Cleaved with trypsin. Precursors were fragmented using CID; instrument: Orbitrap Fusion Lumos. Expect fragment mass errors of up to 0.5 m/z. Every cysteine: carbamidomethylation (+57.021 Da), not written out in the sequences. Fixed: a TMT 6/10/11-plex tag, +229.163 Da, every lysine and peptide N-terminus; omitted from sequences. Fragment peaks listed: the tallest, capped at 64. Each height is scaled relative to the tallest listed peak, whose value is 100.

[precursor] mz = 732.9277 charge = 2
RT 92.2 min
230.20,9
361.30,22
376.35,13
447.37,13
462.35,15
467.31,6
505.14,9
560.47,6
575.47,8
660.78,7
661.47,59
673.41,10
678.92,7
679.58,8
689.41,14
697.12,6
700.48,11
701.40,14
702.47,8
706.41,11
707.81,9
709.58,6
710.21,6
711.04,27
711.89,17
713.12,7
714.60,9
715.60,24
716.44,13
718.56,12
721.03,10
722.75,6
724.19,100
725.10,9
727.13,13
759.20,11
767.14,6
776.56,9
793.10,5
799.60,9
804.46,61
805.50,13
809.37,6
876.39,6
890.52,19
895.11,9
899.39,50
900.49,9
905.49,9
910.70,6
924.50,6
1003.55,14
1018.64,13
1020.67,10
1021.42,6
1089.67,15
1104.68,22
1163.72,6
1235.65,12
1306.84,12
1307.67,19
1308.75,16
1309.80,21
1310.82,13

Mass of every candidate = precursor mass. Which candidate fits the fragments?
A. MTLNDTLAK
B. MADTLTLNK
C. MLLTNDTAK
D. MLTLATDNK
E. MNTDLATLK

Answer: A

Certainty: 99%
Explained peaks:
* 376.35 = y1 +K
* 447.37 = y2 +A
* 560.47 = y3 +L
* 661.47 = y4 +T
* 776.56 = y5 +D
* 890.52 = y6 +N
* 1003.55 = y7 +L
* 1104.68 = y8 +T
* 361.30 = b1 +M
* 462.35 = b2 +T
* 575.47 = b3 +L
* 689.41 = b4 +N
* 804.46 = b5 +D
* 905.49 = b6 +T
* 1018.64 = b7 +L
* 1089.67 = b8 +A
* 724.19 = prec-18(2+)
* 805.50 = b5 iso1